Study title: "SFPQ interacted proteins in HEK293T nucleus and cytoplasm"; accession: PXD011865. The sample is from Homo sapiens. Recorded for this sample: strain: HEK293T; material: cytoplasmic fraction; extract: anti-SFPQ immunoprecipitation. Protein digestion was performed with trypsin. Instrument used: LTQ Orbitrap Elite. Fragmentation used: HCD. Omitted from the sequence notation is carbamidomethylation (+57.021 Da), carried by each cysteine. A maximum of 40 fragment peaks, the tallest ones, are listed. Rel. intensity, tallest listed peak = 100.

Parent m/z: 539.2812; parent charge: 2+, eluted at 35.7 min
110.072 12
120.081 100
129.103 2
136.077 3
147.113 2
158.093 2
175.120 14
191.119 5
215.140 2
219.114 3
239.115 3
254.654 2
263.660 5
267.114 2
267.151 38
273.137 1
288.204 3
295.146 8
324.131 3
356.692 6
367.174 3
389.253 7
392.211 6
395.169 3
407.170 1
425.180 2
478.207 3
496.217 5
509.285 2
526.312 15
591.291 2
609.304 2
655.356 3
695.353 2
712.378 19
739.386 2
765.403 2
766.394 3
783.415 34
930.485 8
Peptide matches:
1. FFAGEHTIR [near certain]
Modified residues: none
Theoretical neutral mass: 1076.5403 Da
Protein match: Lysine-specific histone demethylase 1A (KDM1A, O60341)
Peak identities:
| m/z | ion |
|---|---|
| 110.072 | immonium H |
| 120.081 | immonium F |
| 158.093 | y(1)-17 |
| 175.120 | y(1) |
| 191.119 | FA-28 internal |
| 215.140 | TI internal |
| 219.114 | FA internal |
| 239.115 | HT internal |
| 254.654 | y(4)-18^2 |
| 263.660 | y(4)^2 |
| 267.151 | a(2) |
| 288.204 | y(2) |
| 295.146 | b(2) |
| 324.131 | GEH internal |
| 356.692 | y(6)^2 |
| 389.253 | y(3) |
| 392.211 | y(7)^2 |
| 395.169 | AGEH internal |
| 425.180 | GEHT internal |
| 509.285 | y(4)-17 |
| 526.312 | y(4) |
| 655.356 | y(5) |
| 695.353 | y(6)-17 |
| 712.378 | y(6) |
| 765.403 | y(7)-18 |
| 766.394 | y(7)-17 |
| 783.415 | y(7) |
| 930.485 | y(8) |